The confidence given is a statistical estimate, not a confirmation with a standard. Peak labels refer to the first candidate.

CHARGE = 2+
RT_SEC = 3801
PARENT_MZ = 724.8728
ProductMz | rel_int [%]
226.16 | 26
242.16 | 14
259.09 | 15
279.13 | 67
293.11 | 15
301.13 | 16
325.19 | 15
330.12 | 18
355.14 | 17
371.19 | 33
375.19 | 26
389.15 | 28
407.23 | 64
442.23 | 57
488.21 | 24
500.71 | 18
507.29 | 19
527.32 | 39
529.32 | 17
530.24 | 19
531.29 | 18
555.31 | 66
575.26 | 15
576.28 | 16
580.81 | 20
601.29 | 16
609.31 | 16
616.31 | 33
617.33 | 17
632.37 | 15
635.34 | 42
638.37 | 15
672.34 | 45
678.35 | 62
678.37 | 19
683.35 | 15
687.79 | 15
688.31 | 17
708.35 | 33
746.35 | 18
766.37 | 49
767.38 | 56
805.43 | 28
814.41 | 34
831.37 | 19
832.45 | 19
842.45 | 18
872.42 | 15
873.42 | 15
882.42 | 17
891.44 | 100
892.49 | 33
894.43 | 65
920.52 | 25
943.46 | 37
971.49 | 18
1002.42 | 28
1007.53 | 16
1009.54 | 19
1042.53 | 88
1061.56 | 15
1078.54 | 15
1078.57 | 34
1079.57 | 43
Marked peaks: [(1042.53, "b10"), (279.13, "y2"), (555.31, "b6"), (894.43, "y7"), (407.23, "y3"), (442.23, "b5"), (766.37, "y6"), (1079.57, "y9 isotope"), (635.34, "y5"), (527.32, "a6"), (943.46, "b9"), (1078.57, "y9"), (814.41, "b8"), (371.19, "b4"), (389.15, "internal QME"), (617.33, "y5-H2O"), (1007.53, "y8")]
Shortlist:
1. GLAEALQMEVKPY, probability 0.99
Chemical formula: C65H105N15O20S
Calculated mass: 1447.7381 Da
Backbone bonds with an ion: 8 of 12
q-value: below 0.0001
From protein: 3-ketodihydrosphingosine reductase (KDSR, Q06136)
Location: 195-207
Taxon: Homo sapiens
Cleavage: one end was not made by the enzyme
Order not shown by the fragments: G1-E4, P12-Y13

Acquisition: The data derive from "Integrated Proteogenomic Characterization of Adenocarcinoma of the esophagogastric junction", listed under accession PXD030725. The sample is from Homo sapiens. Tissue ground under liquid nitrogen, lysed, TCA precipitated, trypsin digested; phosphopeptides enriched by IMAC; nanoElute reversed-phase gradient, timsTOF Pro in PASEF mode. Recorded for this sample: material: esophagogastric junction tissue. The protease here was trypsin.